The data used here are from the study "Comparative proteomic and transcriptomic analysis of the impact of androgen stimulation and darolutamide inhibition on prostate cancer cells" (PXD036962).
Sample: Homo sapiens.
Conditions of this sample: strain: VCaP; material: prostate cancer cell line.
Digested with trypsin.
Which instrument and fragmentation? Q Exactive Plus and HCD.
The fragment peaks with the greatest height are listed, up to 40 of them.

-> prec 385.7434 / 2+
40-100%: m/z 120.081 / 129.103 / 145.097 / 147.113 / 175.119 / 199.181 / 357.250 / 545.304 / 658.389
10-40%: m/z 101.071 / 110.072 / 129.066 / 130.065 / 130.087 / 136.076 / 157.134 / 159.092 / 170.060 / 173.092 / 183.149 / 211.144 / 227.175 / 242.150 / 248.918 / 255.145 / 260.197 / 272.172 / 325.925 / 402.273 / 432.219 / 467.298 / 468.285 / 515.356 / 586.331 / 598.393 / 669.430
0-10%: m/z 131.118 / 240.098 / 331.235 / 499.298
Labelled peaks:
147.113 → y(1)+
260.197 → y(2)+
357.250 → y(3)+
598.393 → y(5)+
669.430 → y(6)+
173.092 → b(2)+
129.103 → y(1)-H2O+
130.087 → y(1)-NH3+
467.298 → y(4)-H2O+
468.285 → y(4)-NH3+
145.097 → a(2)+
101.071 → Imm-Q
Top candidate: TALQPLK (firm)
Elemental formula: C35H63N9O10 | Intensity explained: 42% | Cleavages seen: 5 of 6 | Source protein: CD276 antigen (CD276, Q5ZPR3) | Protein's organism: Homo sapiens | Measured neutral mass: 769.472 Da | Residues whose order the peaks leave open: L3-Q4